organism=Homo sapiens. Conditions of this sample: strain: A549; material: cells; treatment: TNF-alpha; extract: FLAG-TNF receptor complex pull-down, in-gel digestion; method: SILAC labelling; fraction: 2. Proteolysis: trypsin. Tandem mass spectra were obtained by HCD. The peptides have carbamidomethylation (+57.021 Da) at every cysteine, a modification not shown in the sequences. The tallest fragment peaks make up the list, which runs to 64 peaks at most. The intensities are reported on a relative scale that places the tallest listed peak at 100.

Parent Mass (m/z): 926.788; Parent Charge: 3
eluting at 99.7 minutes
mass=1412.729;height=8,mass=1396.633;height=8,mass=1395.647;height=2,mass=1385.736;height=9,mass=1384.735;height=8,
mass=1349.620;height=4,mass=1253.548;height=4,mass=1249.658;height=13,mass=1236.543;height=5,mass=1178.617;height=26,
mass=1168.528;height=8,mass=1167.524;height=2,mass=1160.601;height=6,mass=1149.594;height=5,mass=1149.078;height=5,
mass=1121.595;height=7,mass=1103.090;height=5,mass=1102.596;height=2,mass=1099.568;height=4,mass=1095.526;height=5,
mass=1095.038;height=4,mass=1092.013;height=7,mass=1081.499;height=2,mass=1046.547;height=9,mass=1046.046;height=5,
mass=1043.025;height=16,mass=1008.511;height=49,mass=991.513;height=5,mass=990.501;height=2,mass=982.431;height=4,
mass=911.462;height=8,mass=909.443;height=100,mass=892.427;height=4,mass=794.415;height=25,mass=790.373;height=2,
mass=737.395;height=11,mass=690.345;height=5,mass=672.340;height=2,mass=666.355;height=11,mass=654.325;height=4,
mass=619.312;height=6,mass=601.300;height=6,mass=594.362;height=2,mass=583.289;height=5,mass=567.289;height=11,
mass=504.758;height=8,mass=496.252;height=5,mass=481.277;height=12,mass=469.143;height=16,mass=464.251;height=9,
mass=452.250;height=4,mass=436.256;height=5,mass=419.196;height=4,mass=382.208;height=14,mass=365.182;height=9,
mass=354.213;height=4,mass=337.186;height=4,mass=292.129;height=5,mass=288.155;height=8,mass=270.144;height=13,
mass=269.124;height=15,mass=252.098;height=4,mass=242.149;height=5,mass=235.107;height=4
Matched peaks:
ion	m/z
y4	496.252
y5 +A	567.289
y6 +V	666.355
y7 +A	737.395
y8 +G	794.415
y9 +N(+0.98)	909.443
y10 +V	1008.511
y10^2	504.758
y11 +L	1121.595
y12 +G	1178.617
y13 +A	1249.658
y14 +Y	1412.729
b3 +STV	288.155
b4 +M	419.196
b6 +SL	619.312
b7 +A	690.345
b12	1253.548
y10-H2O	990.501
y12-H2O	1160.601
b3-H2O	270.144
b6-H2O	601.300
b7-H2O	672.340
int(YA)	235.107
int(AGL)	242.149
int(YAG)	292.129
Top hit: STVMSLACTSQSLYAGLVN(+0.98)GAVASYAR
ID confidence: 99%
PTMs: deamidation on N19
Matched intensity: 58%
Bonds covered: 16 of 26
Source protein: Rho guanine nucleotide exchange factor 10 (ARHGEF10, O15013)
Residues: 1023-1049
Organism: Homo sapiens